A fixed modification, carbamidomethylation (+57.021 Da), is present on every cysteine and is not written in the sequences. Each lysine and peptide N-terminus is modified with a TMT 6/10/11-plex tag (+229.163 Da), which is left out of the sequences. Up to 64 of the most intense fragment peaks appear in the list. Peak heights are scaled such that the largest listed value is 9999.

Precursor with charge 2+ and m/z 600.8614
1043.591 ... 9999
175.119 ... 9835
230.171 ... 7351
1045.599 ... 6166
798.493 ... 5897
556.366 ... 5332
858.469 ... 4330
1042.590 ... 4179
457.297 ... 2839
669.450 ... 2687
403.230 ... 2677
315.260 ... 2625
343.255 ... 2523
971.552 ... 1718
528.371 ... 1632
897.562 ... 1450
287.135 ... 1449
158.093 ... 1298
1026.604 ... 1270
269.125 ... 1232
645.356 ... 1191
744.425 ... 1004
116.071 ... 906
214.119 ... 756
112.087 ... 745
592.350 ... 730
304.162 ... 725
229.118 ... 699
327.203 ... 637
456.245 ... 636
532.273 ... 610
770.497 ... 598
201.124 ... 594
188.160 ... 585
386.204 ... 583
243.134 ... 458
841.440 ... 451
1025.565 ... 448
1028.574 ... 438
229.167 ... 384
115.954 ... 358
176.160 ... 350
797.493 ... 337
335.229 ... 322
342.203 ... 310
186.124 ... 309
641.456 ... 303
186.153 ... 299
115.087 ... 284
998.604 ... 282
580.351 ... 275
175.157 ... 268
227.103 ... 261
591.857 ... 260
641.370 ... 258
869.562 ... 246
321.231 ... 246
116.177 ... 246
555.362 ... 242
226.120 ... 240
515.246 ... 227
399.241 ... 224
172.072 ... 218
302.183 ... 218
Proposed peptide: INVIEVER
Confidence: 99%
Chemical formula: C50[13C]4H94N13[15N]O16 | Calculated mass: 1199.7077 Da | Explained intensity: 68% | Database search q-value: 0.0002 | Protein's organism: Synechococcus elongatus | Measured neutral mass: 1199.708 Da | Order taken from the database: none
Fragment assignments: 112.087 imm R-NH3, 158.093 y1-NH3, 175.119 y1, 186.124 int. NV-CO, 201.124 int. EV-CO, 214.119 int. NV, 229.118 int. EV, 230.171 whole tag, 243.134 int. IE, 287.135 y2-NH3, 304.162 y2, 315.260 a1, 327.203 int. NVI, 342.203 int. VIE, 343.255 b1, 386.204 y3-NH3, 403.230 y3, 456.245 int. NVIE, 457.297 b2, 515.246 y4-NH3, 528.371 a3, 532.273 y4, 556.366 b3, 591.857 prec-H2O++, 592.350 prec-NH3++, 641.456 a4, 645.356 y5, 669.450 b4, 744.425 y6, 770.497 a5, 798.493 b5, 841.440 y7-NH3, 858.469 y7, 869.562 a6, 897.562 b6, 998.604 a7, 1026.604 b7

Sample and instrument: Species of origin: Synechococcus elongatus PCC 7942 = FACHB-805. Sample conditions: strain: PCC 7942; time: dawn; extract: soluble supernatant fraction. Protease used: trypsin. Instrument = Orbitrap Fusion Lumos; fragmentation = HCD.